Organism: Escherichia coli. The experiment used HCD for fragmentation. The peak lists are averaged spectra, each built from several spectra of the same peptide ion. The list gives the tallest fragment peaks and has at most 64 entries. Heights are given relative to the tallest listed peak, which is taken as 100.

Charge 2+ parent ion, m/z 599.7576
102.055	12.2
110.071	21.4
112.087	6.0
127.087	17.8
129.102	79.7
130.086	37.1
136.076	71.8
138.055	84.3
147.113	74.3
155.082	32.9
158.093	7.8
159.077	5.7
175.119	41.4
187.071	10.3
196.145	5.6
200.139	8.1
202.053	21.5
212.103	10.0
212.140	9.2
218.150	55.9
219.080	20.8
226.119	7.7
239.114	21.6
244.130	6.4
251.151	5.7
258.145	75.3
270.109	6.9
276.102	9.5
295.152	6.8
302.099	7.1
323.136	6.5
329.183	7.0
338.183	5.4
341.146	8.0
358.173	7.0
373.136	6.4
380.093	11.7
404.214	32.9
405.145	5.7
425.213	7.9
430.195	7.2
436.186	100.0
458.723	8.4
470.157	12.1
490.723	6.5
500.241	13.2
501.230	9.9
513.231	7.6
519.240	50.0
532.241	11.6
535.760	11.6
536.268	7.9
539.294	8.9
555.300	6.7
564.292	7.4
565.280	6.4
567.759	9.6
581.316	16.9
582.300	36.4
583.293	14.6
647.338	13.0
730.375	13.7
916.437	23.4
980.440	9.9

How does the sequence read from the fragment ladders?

The neutral mass calculated from the precursor m/z 599.7576 and charge 2+ is 1197.501 Da.

y series from the C-terminal end, starting value H2O + H+ (19.018):
y1 147.113: +128.095 = K
y2 218.150: +71.037 = A
y 404.214: +186.064 = possibly W, or A + D, or E + G
y 519.240: +115.026 = possibly D
y 647.338: +128.098 = K
y 980.440: +333.102 = possibly M(+15.99) + W
Subtract the last y ion from the whole peptide (MH+): 218.07 = possibly A + M(+15.99), or M + S

b series from the N-terminal end, starting value H+ (1.007):
b2 219.080: +218.073 = possibly A + M(+15.99), or M + S
b3 276.102: +57.022 = G
b4 405.145: +129.043 = E

Across the two ladders, b 405.145 to the complement of y 647.338: 147.03 = M(+15.99)

Putting the steps together: (218.073 Da)GEM(+15.99)K(115.026 Da)(186.064 Da)AK. This is not a full sequence.

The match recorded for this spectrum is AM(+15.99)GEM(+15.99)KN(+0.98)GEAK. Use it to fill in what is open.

- AM(+15.99): calculated 218.073, observed 218.073
- N(+0.98): calculated 115.027, observed 115.026
- GE: calculated 186.064, observed 186.064
Its calculated mass is 1197.501 Da, and the precursor gives 1197.501.

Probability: 99%
Marked peaks:
147.113  y1
218.150  y2
404.214  y4
519.240  y5
647.338  y6
980.440  y9
490.723  y9^2
219.080  b2
276.102  b3
405.145  b4
129.102  y1-18
130.086  y1-17
200.139  y2-18
329.183  y3-18
501.230  y5-18
730.375  y7-64
916.437  y9-64
458.723  y9-64^2
155.082  b2-64
212.103  b3-64
341.146  b4-64
567.759  prec-64^2
302.099  internal-N(+0.98)GE
373.136  internal-N(+0.98)GEA
430.195  internal-KN(+0.98)GE
102.055  E immonium